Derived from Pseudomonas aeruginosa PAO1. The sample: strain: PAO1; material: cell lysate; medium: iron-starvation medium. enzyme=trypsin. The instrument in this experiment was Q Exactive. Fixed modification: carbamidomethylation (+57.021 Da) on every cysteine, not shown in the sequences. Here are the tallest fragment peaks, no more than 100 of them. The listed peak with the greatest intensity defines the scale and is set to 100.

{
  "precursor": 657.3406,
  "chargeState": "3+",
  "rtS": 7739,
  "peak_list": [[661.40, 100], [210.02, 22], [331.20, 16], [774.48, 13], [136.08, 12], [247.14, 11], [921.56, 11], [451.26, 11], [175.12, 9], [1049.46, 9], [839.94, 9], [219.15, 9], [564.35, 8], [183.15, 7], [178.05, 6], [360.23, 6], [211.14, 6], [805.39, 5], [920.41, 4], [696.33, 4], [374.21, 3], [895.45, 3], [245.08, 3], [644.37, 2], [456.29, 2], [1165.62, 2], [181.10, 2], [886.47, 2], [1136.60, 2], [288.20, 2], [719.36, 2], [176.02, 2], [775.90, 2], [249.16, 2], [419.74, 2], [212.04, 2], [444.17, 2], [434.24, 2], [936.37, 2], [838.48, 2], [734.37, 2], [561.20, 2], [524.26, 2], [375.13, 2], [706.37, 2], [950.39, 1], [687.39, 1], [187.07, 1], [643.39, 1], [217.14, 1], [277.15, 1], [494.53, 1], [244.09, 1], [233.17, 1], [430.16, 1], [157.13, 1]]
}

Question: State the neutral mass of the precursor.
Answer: The value is 1969.000 Da, the product of (m/z − 1.00728) and 3.

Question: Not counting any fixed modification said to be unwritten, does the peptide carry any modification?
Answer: No, none.

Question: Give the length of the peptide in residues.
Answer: Number of residues: 16.

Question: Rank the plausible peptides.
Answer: VFIMDQADEFLPLYLR
Estimated probability: 99%

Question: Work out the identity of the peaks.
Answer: 136.08 [Y immonium]; 175.12 [y1]; 183.15 [LP-CO internal]; 187.07 [AD internal]; 211.14 [LP internal]; 219.15 [a2]; 244.09 [DQ internal]; 245.08 [DE internal]; 247.14 [b2]; 249.16 [LY-CO internal]; 277.15 [LY internal]; 288.20 [y2]; 331.20 [y5²⁺]; 360.23 [b3]; 374.21 [PLY internal]; 375.13 [MDQ internal]; 430.16 [DQAD internal]; 434.24 [y3-NH3]; 444.17 [QADE internal]; 451.26 [y3]; 564.35 [y4]; 644.37 [y5-NH3]; 661.40 [y5]; 774.48 [y6]; 805.39 [b7]; 920.41 [b8]; 921.56 [y7]; 1049.46 [b9]; 1165.62 [y9]

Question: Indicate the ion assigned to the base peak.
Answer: mz=661.40; ion=y5; description=the last 5 residues (PLYLR), charge 1+

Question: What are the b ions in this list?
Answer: b2, b3, b7, b8 and b9.

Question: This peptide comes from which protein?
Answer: Chaperone protein HtpG (htpG, Q9I3C5), residues 310 to 325.

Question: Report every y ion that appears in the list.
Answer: y1, y2, y3, y4, y5, y6, y7 and y9.